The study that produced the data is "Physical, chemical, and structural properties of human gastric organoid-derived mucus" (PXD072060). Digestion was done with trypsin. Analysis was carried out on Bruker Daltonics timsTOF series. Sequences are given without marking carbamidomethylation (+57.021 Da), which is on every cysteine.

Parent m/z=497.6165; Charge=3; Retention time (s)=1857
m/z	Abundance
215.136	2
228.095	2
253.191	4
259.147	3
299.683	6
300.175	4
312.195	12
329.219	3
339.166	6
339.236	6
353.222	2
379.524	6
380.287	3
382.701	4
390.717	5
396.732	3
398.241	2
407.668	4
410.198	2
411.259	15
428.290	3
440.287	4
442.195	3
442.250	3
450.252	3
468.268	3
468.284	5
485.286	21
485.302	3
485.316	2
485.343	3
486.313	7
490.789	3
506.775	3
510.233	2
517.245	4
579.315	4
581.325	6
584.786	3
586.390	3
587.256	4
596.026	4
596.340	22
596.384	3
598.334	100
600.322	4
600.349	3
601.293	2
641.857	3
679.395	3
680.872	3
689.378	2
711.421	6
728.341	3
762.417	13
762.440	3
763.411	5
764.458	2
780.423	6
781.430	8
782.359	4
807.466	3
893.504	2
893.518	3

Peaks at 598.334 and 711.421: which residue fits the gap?
The residue matching the gap of 113.087 is leucine or isoleucine (L/I), residue mass 113.084.

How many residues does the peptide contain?
A total of 15 residues.

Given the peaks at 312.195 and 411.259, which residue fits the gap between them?
The observed gap, 99.064, agrees with the residue mass of valine (V), 99.068.

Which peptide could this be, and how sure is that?
TPIVGQPSIP[Oxidation]GGPVR - good

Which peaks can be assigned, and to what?
y5 = 485.286, y6 = 598.334, y7 = 711.421, b3 = 312.195, b4 = 411.259, b5 = 468.284, b6 = 596.340, b8 = 780.423, b9 = 893.504, y5-NH3 = 468.268, y8-NH3 = 781.430, y8-H2O++ = 390.717, y12-H2O++ = 581.325, b6-NH3 = 579.315, b8-H2O = 762.417, b8-NH3 = 763.411, a5 = 440.287, int. IVGQ = 398.241